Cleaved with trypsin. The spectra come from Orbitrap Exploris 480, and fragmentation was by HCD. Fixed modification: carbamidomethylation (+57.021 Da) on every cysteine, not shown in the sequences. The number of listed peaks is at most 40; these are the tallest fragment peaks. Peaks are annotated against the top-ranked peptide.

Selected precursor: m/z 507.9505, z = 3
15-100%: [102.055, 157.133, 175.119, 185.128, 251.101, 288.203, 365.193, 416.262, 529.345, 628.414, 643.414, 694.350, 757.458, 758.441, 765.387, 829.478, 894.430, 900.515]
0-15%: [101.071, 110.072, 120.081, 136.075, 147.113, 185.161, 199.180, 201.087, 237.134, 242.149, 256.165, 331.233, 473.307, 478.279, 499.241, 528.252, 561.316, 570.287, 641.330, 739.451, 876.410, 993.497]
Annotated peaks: 529.345: y4; 628.414: y5; 416.262: y3; 894.430: b8; 102.055: Imm-E; 765.387: b7; 694.350: b6; 175.119: y1; 757.458: y6; 365.193: b3; 288.203: y2; 478.279: b4; 237.134: b2; 993.497: b9; 242.149: int QL; 201.087: int AE; 101.071: Imm-Q; 110.072: Imm-H; 561.316: b5-H2O; 739.451: y6-H2O
ID: VHQLTDAEVLQIR
Confidence: high
Competing matches: none
Theoretical neutral mass: 1520.8311 Da; Intensity explained: 53%; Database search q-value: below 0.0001
Probably mixed in: IAADGLAAAIK [z=2] - 147.113: y1; 185.128: b2; 256.165: b3; 331.233: y3; 473.307: y5; 643.414: y7; 758.441: y8; 829.478: y9; 900.515: y10